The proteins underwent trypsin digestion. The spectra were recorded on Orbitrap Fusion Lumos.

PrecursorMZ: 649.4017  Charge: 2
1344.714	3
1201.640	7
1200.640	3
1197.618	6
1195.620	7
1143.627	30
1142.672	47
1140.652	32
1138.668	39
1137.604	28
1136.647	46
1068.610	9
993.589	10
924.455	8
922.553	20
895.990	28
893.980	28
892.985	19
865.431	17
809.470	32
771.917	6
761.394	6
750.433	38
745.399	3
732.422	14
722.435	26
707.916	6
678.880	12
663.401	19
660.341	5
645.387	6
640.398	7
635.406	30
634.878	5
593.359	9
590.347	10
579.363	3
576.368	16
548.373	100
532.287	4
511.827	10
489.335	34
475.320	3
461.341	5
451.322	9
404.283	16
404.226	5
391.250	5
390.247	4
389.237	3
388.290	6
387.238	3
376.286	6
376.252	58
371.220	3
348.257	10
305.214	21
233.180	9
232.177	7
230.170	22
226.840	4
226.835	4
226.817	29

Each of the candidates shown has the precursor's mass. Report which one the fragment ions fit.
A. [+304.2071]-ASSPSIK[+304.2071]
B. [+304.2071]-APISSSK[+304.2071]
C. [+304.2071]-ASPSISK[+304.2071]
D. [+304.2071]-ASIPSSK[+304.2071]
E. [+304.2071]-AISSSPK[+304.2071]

Candidate E. The number of matched b and y ions is 3 for A, 3 for B, 3 for C, 5 for D and 11 for E.

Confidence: near certain, 99%
Labelled peaks: y1 = 451.322; y2 = 548.373; y3 = 635.406; y4 = 722.435; y5 = 809.470; y6 = 922.553; b1 = 376.252; b2 = 489.335; b3 = 576.368; b4 = 663.401; b5 = 750.433; b4-H2O = 645.387; b5-H2O = 732.422; a1 = 348.257; a2 = 461.341; p-H2O++ = 640.398; tag ion = 305.214
Probable second peptide in the scan: [+304.2071]-VADK[+304.2071]YTQQTQR [z=3] - y3 = 404.226; b2 = 475.320; y4 = 532.287; b3 = 590.347; y5 = 660.341; y6 = 761.394; y7 = 924.455